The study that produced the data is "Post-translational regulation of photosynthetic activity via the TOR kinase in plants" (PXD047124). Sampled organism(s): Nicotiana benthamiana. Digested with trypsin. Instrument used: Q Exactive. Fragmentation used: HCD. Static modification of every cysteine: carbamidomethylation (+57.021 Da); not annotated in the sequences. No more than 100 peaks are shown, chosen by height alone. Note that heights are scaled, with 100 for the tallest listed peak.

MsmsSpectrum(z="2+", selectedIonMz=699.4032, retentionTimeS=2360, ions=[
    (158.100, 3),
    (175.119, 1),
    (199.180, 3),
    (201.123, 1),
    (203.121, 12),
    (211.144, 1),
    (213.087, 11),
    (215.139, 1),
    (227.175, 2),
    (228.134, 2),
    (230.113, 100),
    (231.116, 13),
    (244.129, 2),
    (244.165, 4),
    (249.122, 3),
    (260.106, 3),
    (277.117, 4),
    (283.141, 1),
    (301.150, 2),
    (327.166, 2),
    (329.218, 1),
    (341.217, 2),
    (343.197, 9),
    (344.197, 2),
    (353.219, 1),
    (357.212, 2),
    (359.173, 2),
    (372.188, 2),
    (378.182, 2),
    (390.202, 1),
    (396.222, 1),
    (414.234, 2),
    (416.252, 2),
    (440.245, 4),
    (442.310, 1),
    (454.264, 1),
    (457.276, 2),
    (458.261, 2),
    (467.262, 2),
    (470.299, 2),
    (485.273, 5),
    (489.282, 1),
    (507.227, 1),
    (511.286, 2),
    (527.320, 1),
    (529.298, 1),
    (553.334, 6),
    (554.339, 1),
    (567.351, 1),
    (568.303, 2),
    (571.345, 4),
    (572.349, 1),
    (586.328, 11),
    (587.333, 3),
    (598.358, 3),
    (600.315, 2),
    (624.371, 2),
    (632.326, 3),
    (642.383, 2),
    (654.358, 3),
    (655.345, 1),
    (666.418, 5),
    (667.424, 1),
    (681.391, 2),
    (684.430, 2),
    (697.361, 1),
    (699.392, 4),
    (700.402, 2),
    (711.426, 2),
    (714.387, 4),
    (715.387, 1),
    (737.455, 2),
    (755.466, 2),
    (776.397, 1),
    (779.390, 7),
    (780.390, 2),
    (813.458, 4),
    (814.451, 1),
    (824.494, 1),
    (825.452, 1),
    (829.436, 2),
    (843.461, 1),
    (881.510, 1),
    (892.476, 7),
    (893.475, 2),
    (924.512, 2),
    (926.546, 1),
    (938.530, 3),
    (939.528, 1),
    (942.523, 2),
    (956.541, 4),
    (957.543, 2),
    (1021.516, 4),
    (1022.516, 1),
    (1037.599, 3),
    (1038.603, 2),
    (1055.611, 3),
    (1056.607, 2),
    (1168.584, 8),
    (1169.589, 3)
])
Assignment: LLSGVTIASGGVLPN (near certain)
Theoretical neutral mass: 1396.7926 Da
Error: -0.5 ppm
Intensity explained: 55%
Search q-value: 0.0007
Neutral mass: 1396.792 Da
Termini: one end was not made by the enzyme
Interpreted peaks:
199.180	a2
201.123	internal-LS
211.144	internal-LP
213.087	y2-NH3
215.139	internal-TI
227.175	b2
230.113	y2
231.116	y2 M+1
244.129	internal-SGV
301.150	internal-SGGV
343.197	y3
344.197	y3 M+1
353.219	b4-H2O
357.212	internal-LSGV
470.299	b5
553.334	b6-H2O
554.339	b6-H2O M+1
571.345	b6
572.349	b6 M+1
666.418	b7-H2O
667.424	b7-H2O M+1
684.430	b7
697.361	y8-NH3
714.387	y8
715.387	y8 M+1
737.455	b8-H2O
755.466	b8
824.494	b9-H2O
881.510	b10-H2O
938.530	b11-H2O
939.528	b11-H2O M+1
956.541	b11
957.543	b11 M+1
1037.599	b12-H2O
1038.603	b12-H2O M+1
1055.611	b12
1056.607	b12 M+1